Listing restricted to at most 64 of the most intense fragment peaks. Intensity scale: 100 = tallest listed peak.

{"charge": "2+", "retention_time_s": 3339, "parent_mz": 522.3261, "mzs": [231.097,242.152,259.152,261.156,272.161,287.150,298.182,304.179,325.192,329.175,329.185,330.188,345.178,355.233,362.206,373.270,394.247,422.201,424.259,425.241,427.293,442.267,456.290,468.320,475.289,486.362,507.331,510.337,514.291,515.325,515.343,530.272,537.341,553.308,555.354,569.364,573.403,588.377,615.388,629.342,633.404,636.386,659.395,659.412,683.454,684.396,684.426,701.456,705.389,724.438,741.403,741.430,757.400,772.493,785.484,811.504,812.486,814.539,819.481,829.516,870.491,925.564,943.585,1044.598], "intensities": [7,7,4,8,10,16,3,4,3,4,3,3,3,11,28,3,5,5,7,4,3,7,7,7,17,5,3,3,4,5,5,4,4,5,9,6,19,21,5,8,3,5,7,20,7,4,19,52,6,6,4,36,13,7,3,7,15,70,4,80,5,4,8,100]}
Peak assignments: 242.15 -> internal GLA; 261.16 -> y2; 272.16 -> b3; 329.19 -> internal ITN; 345.18 -> y3-17; 355.23 -> internal LGLA; 362.21 -> y3; 442.27 -> internal LITN; 456.29 -> b5; 475.29 -> y4; 569.36 -> b6; 588.38 -> y5; 659.41 -> y6; 772.49 -> y7; 811.50 -> y8-18; 812.49 -> y8-17; 829.52 -> y8; 925.56 -> y9-17
Candidates, best first:
#1 TLGLALITNK (0.99)
Mods: none | Formula: C47H86N12O14 | Theoretical neutral mass: 1042.6386 Da | Precursor error: -1.0 ppm | Intensity explained: 34%

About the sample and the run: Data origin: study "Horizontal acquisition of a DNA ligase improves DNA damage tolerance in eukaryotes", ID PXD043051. The sample originates from Adineta vaga. The protease used was trypsin. The peptides were measured on timsTOF Pro.